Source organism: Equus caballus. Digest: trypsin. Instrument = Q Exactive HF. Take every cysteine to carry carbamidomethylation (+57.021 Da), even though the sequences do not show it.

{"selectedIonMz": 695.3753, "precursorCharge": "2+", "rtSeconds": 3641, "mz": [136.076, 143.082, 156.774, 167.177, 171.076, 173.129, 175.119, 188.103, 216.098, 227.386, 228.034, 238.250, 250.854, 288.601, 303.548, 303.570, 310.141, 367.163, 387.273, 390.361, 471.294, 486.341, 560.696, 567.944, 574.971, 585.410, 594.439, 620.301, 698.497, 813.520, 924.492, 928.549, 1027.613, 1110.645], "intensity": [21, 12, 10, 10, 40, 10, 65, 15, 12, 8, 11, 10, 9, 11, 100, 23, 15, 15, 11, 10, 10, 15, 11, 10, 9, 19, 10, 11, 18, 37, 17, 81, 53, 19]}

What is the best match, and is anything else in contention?
NTM[+15.9949]VDDLVVLVR
ID confidence: very high

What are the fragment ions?
175.119 y1, 188.103 a2, 216.098 b2, 387.273 y3, 486.341 y4, 585.410 y5, 698.497 y6, 813.520 y7, 928.549 y8, 1027.613 y9

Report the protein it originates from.
Complement component C8 beta chain (C8B, A0A3Q2LBD1), residues 417 to 428.

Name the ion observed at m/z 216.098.
Ion: b2. m/z: 216.098. Corresponds to the first 2 residues (NT), charge 1+.